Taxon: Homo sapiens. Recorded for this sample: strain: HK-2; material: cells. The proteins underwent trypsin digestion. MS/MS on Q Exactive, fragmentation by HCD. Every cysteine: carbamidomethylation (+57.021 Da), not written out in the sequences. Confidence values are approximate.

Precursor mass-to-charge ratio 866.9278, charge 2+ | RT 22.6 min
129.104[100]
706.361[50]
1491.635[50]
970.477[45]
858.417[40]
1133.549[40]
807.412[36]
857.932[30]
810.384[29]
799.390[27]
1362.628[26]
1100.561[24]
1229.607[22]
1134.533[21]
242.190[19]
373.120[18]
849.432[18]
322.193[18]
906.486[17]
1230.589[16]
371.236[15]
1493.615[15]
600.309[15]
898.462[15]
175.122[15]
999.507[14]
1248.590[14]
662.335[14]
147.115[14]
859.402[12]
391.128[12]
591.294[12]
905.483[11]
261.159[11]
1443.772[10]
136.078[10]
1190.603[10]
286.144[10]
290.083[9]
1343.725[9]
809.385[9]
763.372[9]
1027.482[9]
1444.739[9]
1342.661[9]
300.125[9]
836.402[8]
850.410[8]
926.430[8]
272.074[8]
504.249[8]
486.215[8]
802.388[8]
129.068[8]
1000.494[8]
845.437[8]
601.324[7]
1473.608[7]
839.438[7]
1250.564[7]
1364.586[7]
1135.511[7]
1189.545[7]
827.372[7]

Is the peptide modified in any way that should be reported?
Negative.

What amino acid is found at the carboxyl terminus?
R = arginine.

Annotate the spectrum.
y1: 175.12
y2: 322.19
y6: 706.36
y7: 807.41
y8: 970.48
y9: 1133.55
y11: 1362.63
y13^2: 810.38
b2: 242.19
b3: 371.24
b5: 600.31
b6: 763.37
b7: 926.43
b8: 1027.48
y5-H2O: 591.29
parent-H2O^2: 857.93
parent-NH3^2: 858.42
immonium Y: 136.08

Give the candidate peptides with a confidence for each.
IKENDYYTPTGEFR
Certainty: confident

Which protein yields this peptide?
Dolichyl-diphosphooligosaccharide--protein glycosyltransferase subunit STT3A (STT3A, P46977), residues 612 to 625.

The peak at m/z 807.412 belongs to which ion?
Identity of m/z 807.412: y7 - the last 7 residues (TPTGEFR), charge 1+.